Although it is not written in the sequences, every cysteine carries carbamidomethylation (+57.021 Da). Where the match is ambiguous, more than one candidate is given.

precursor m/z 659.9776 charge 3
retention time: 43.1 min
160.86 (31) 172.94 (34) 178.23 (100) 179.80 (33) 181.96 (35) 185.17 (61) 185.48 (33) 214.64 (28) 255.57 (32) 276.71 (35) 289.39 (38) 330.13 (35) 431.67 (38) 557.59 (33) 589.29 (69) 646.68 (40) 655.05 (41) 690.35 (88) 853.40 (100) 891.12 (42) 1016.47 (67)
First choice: VIENTQNYYYTAQENK [probable, 90%]
Mods: none; Precursor mass error: -0.3 ppm; Explained intensity: 38%; Precursor neutral mass: 1976.911 Da; Order taken from the database: V1-Y8, A12-K16
Peak identities:
185.17: a2
589.29: y5
690.35: y6
853.40: y7
1016.47: y8

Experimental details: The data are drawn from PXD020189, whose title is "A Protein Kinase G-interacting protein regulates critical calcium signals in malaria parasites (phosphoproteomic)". Organism(s): Plasmodium berghei ANKA. Proteins separated by SDS-PAGE, 180-220 kDa band excised, in-gel trypsin digestion, TiO2 then Fe-NTA phosphopeptide enrichment; nanoLC C18 90 min gradient, Orbitrap Fusion Lumos DDA with HCD. The sample: strain: ANKA. Peptides were generated by digestion with trypsin. Analysis was carried out on Orbitrap Fusion Lumos.